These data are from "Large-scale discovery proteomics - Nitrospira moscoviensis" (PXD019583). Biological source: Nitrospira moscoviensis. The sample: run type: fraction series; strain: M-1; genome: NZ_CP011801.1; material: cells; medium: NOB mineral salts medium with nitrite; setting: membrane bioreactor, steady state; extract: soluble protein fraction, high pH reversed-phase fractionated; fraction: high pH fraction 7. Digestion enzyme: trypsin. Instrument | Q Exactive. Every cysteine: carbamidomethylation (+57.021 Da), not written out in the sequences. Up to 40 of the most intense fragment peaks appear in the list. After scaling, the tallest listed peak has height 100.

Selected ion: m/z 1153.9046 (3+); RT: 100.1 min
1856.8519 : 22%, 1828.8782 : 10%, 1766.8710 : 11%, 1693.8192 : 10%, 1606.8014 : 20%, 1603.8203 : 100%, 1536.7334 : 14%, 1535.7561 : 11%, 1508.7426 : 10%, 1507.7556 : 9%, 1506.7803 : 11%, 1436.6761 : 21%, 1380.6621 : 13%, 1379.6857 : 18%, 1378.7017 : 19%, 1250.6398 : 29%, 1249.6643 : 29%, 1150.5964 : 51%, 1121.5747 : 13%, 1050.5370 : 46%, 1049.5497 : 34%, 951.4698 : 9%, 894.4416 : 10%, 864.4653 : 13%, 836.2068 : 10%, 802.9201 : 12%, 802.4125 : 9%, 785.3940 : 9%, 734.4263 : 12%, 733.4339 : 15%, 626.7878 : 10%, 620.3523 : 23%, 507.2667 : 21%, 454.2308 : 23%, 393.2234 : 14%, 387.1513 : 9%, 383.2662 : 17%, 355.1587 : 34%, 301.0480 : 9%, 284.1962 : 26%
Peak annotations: b3 284.1962, internal PQE 355.1587, b4 383.2662, internal AEEG 387.1513, y3 393.2234, internal PQEV 454.2308, y4 507.2667, y5 620.3523, y6 733.4339, y14++ 802.4125, y14++ iso1 802.9201, y7 864.4653, b9 894.4416, b10 951.4698, y9 1049.5497, b11 1050.5370, b12 1121.5747, y10 1150.5964, y11 1249.6643, b13 1250.6398, y12 1378.7017, b14 1379.6857, b15 1436.6761, y13 1506.7803, a16 1507.7556, b16 1535.7561, y14 1603.8203, b18 1693.8192, y15 1766.8710, a19 1828.8782, b19 1856.8519
Best hit: AIVVMGADHGVAEEGVSAYPQEVTGQMLLNFAR
Confidence: 99%
Modifications: none; Formula: C151H239N41O48S2; Mass error: -1.2 ppm; Intensity explained: 86%; Protein match: Nicotinate-nucleotide--dimethylbenzimidazole phosphoribosyltransferase (cobT, A0A0K2GBR3); Location: 61-93; Species: Nitrospira moscoviensis; Observed mass: 3458.692 Da; Residues whose order the peaks leave open: A1-V3, M5-H9, S17-A18, G25-Q26, F31-R33